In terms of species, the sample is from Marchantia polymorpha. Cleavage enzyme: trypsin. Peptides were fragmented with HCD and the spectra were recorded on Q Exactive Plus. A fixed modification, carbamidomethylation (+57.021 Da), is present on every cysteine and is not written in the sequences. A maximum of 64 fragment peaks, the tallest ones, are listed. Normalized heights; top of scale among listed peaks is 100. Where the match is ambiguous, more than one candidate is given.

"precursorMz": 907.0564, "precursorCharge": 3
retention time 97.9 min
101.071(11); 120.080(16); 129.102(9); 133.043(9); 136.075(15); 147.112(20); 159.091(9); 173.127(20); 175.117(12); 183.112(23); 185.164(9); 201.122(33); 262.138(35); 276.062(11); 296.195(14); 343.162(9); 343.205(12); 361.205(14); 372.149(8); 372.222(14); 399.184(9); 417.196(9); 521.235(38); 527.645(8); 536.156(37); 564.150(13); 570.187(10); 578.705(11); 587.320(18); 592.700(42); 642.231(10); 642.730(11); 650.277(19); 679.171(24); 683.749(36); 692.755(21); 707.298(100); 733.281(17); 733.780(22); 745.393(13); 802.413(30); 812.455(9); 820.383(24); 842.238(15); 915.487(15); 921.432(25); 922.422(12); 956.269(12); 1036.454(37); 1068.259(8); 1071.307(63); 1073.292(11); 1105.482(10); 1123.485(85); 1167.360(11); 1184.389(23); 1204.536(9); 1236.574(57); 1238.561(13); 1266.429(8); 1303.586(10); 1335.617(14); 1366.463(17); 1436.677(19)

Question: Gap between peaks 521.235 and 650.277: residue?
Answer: Peak-to-peak difference 129.042; matches glutamate (E), residue mass 129.043.

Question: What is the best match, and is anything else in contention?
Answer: CDCQDYNDIVTVLSDTIGECVDK
Assignment confidence: almost certain

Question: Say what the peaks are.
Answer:
mz,ion
101.071,immonium Q
129.102,y1-H2O
133.043,a1
136.075,immonium Y
147.112,y1
173.127,internal-VT-CO
183.112,internal-VT-H2O
201.122,internal-VT
262.138,y2
276.062,b2
343.162,internal-NDI
361.205,y3
417.196,internal-LSDT
521.235,y4
536.156,a4
564.150,b4
650.277,y5
679.171,b5
707.298,y6
820.383,y7
842.238,b6
921.432,y8
1036.454,y9
1071.307,b8
1105.482,y10-H2O
1123.485,y10
1167.360,b9-NH3
1184.389,b9
1236.574,y11
1266.429,b10-NH3
1436.677,y13

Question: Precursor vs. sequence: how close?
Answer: Compared with the calculated m/z (907.0559), the error amounts to +0.5 ppm.

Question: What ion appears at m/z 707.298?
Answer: m/z 707.298 = y6; the last 6 residues (GECVDK), charge 1+.

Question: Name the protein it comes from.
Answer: Uncharacterized protein (Mp_3g13600, A0AAF6B0G2), residues 46 to 68; it is shared, with other genes numbering 1.

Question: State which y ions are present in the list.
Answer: y1, y2, y3, y4, y5, y6, y7, y8, y9, y10, y11 and y13.